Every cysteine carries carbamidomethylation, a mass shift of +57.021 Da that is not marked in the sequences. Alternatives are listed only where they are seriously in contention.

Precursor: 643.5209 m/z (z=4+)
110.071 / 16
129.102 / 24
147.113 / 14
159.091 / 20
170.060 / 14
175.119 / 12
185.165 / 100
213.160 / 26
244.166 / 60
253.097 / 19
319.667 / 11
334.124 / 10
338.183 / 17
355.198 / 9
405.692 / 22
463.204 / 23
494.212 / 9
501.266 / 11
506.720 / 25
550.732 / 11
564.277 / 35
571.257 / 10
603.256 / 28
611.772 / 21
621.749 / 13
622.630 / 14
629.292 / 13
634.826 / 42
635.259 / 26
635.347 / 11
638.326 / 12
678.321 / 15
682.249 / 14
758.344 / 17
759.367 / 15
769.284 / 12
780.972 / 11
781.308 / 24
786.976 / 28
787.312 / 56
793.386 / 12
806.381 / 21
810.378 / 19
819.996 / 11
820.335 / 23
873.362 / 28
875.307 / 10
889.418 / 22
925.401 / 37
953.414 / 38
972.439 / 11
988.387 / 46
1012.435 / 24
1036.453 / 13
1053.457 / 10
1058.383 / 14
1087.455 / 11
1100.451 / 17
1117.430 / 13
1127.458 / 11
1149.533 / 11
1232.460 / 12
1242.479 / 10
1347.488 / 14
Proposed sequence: IVLERDDEDDEDDSN(+0.98)GDHQEPK
Posterior probability: 99%
Close rivals: n/a
PTMs: deamidation on N15; Elemental formula: C102H155N29O49; Calculated mass: 2570.0528 Da; Intensity explained: 45%; Bonds covered: 11 of 21; Protein match: DUF21 domain-containing protein (KIW84_020221, A0A9D4Y6S5); Residues: 568-589; Species: Pisum sativum; Stretches of unproven order: L3-E11, G16-D17, Q19-E20
Peaks accounted for: 185.17 = a2; 244.17 = y2; 787.31 = y20^3 M+1; 925.40 = y8; 786.98 = y20^3; 213.16 = b2; 506.72 = y9^2; 129.10 = y1-18; 1012.44 = y9; 820.34 = y21^3 M+1; 463.20 = y8^2; 405.69 = y7^2; 810.38 = y7; 110.07 = Imm-H; 147.11 = y1; 621.75 = y11^2; 638.33 = y5; 1127.46 = y10; 501.27 = y4; 319.67 = y5^2; 820.00 = y21^3; 1242.48 = y11; 355.20 = y3-18

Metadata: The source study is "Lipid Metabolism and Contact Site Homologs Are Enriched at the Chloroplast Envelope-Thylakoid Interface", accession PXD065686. The biological source of the sample is Lathyrus oleraceus. Sample conditions: material: chloroplast membrane fraction; extract: sucrose gradient membrane fraction, in-gel tryptic digest. The digestion used trypsin. Mass spectrometer used: Orbitrap Eclipse.